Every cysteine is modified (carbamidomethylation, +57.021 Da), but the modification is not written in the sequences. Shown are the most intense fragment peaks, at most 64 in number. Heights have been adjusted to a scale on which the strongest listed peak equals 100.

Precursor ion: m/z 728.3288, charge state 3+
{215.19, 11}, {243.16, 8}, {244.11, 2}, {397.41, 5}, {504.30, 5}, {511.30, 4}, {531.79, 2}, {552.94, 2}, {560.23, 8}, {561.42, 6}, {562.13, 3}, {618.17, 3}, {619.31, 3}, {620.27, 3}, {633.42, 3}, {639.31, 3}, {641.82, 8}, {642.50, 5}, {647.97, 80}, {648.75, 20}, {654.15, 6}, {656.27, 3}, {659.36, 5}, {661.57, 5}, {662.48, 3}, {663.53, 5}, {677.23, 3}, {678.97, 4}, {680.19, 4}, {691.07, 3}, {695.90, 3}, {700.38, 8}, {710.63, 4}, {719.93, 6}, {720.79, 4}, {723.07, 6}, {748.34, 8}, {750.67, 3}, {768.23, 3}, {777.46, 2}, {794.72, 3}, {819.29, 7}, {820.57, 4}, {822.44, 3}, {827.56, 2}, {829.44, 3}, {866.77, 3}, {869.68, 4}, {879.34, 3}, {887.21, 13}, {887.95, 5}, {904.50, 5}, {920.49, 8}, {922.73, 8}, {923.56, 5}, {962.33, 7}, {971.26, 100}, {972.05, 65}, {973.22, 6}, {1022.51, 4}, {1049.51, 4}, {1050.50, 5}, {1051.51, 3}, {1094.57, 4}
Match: LEPAN[Deamidated]EEHNVETAEDSEIR
ID confidence: 0.75
Runners-up: LEPANEEHN[Deamidated]VETAEDSEIR (confidence 0.20)
From protein: Transcription termination factor 1 (TTF1, Q15361)
Organism: Homo sapiens
Fragment ions (first sequence): 215.19 (a2), 243.16 (b2), 504.30 (y4), 619.31 (y5), 641.82 (y17-H2O³⁺), 647.97 (y17³⁺), 700.38 (y12²⁺), 748.34 (y6), 819.29 (y7), 829.44 (y14²⁺), 887.21 (y15²⁺), 920.49 (y8), 922.73 (y16²⁺), 971.26 (y17²⁺), 1049.51 (y9)

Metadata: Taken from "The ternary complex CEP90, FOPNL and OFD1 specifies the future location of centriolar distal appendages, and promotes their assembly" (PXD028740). Species sampled: Homo sapiens. The sample: strain: HEK293 Flp-In T-REx; material: centrosome-nucleus complexes; extract: streptavidin pull-down (BioID). Cleavage enzyme: trypsin. Instrument: Orbitrap Fusion; fragmentation: CID. The fragment scans are low resolution (about ±0.5 m/z).